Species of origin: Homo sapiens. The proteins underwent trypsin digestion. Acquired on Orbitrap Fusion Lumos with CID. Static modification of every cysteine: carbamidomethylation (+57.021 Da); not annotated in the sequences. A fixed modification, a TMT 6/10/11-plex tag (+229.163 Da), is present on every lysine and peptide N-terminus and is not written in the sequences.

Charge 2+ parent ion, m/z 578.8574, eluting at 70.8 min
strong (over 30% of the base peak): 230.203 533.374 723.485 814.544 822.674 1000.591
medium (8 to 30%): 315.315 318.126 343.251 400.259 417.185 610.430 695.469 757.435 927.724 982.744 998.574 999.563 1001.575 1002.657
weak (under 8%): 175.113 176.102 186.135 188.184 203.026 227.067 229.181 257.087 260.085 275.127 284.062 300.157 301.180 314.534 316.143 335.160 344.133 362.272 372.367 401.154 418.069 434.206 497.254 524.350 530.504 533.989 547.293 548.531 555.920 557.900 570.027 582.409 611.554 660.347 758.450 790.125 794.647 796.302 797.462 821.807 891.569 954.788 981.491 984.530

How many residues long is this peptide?
A total of 8 residues.

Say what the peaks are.
  723.485 b5+
  343.251 b1+
  757.435 y6+
  610.430 b4+
  400.259 b2+
  318.126 y2-NH3+
  417.185 y3-NH3+
  434.206 y3+
  547.293 y4+
  175.113 y1+
  335.160 y2+
  797.462 y7-NH3+
  758.450 y6+ isotope
  582.409 a4+

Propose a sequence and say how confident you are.
IGPLIVCR (confidence 0.99)

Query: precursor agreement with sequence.
Calculated m/z 578.8573 implies an error of +0.1 ppm.